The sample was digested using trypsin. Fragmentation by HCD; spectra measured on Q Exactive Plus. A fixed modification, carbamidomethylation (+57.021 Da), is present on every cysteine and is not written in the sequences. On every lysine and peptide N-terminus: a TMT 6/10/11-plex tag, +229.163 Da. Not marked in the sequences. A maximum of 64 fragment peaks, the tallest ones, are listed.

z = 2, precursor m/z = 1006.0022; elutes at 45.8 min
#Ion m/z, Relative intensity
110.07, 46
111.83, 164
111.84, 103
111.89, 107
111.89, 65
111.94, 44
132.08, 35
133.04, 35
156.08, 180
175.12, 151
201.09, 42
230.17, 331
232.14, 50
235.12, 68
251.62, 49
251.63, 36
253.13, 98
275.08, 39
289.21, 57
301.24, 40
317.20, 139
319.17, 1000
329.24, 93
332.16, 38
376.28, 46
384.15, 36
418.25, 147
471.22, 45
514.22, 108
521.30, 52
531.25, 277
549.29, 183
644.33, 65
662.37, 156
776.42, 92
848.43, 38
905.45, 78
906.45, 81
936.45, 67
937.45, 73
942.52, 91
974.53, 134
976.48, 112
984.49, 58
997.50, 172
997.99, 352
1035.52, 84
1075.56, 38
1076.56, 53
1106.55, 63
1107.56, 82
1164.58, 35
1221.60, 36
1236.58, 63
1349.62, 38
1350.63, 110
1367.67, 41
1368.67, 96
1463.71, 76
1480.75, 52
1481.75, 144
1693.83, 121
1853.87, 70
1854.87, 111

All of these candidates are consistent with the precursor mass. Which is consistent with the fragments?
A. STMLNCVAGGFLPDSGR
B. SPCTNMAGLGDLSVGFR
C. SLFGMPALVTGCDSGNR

It's A: STMLNCVAGGFLPDSGR. b and y ions matched to peaks: 20 for A, 2 for B and 2 for C.

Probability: 99%
Peak identities: 133.04 C(cam) immonium | 175.12 y1 | 230.17 cleaved tag | 232.14 y2 | 275.08 internal NC | 289.21 a1 | 317.20 b1 | 319.17 y3 | 418.25 b2 | 514.22 y5-NH3 | 521.30 a3 | 531.25 y5 | 549.29 b3 | 644.33 y6 | 662.37 b4 | 776.42 b5 | 848.43 y8 | 905.45 y9 | 906.45 y9 isotope | 936.45 b6 | 937.45 b6 isotope | 976.48 y10 | 1035.52 b7 | 1075.56 y11 | 1106.55 b8 | 1107.56 b8 isotope | 1349.62 y13 | 1350.63 b11-NH3 | 1367.67 b11 | 1463.71 b12-NH3 | 1480.75 b12